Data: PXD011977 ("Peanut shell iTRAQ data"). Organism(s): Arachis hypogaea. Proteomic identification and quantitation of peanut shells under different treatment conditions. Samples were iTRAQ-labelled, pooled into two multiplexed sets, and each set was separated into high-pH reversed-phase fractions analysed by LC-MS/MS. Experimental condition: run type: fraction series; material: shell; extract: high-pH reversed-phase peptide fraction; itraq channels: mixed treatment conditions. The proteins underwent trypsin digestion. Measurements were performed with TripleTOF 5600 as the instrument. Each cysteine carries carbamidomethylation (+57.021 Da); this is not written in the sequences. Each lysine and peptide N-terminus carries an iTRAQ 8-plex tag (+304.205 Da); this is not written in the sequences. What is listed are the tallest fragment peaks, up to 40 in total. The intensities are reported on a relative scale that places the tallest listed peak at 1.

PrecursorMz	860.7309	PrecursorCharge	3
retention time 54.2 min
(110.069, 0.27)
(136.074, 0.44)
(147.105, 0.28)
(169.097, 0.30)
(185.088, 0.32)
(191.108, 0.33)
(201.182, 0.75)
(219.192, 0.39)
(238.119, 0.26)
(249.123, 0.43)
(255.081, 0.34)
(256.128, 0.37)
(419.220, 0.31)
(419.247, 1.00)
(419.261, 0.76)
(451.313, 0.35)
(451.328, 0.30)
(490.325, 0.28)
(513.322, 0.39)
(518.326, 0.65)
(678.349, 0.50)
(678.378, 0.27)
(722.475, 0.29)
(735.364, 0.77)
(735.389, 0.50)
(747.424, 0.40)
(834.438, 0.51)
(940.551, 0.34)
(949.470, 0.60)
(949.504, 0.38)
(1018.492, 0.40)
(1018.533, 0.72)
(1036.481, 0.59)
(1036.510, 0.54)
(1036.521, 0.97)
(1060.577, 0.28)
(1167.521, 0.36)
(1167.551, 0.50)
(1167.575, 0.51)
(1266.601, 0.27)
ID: NVCGVDSMVSSVVATTFTSSNN 90%
Calculated monoisotopic mass: 2579.2150 Da | Error: -17.1 ppm | Explained intensity: 32% | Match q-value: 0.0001 | Residues the ladder does not order: S10-N22
Peaks accounted for: 735.364 b4; 419.261 b1; 518.326 b2; 949.470 b6; 1036.510 b7; 834.438 b5; 678.349 b3; 1167.551 b8; 1018.492 b7-H2O; 490.325 a2; 1266.601 b9